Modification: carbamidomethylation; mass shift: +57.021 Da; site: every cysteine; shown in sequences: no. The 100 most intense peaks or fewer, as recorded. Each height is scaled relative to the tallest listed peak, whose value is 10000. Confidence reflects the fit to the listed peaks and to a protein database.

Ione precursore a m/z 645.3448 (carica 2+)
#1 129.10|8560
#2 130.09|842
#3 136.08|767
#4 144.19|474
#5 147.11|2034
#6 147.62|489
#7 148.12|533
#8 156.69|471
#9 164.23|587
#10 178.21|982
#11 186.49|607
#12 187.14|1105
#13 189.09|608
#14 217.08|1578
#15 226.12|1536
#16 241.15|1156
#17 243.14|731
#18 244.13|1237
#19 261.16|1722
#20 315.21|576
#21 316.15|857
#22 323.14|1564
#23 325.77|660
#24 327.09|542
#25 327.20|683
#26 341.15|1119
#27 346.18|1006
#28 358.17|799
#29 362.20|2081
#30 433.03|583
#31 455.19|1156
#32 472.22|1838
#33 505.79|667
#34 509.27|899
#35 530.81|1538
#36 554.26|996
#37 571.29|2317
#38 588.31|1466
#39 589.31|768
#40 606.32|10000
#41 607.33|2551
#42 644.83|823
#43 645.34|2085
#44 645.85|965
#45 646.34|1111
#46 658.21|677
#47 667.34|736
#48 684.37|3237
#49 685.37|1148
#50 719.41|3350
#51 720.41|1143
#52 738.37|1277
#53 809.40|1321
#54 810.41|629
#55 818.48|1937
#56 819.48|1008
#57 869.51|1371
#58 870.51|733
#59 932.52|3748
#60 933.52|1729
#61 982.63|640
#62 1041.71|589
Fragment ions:
147.11 → y1 +K
261.16 → y2 +N
362.20 → y3 +T
509.27 → y4 +F
606.32 → y5 +P
719.41 → y6 +L
818.48 → y7 +V
932.52 → y8 +N
530.81 → y9^2 +K
358.17 → b3 +NDK
472.22 → b4 +N
571.29 → b5 +V
684.37 → b6 +L
129.10 → y1-H2O
130.09 → y1-NH3
243.14 → y2-H2O
244.13 → y2-NH3
341.15 → b3-NH3
455.19 → b4-NH3
554.26 → b5-NH3
667.34 → b6-NH3
645.34 → precursor^2
327.20 → internal-NVL
346.18 → internal-PFT
148.12 → y1 isotope
607.33 → y5 isotope
685.37 → b6 isotope
720.41 → y6 isotope
819.48 → y7 isotope
933.52 → y8 isotope
Best candidate: NDKNVLPFTNK
Assignment confidence: 99%
Close rivals: none
Molecular formula: C57H92N16O18; Theoretical neutral mass: 1288.6776 Da; Precursor error: -1.9 ppm; Bonds covered: 9 of 10; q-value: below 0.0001; Protein: Candidate beta-glucosidase Glycoside hydrolase family 3 (Fjoh_3392, A5FEF5); Protein positions: 413-423; Order not shown by the fragments: N1-D2

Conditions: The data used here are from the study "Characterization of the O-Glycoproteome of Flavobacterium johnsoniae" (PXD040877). Organism: Flavobacterium johnsoniae UW101. Experimental condition: strain: UW101; extract: SDS-PAGE gel bands, trypsin digest. Digest: trypsin. Run on Orbitrap Fusion Lumos.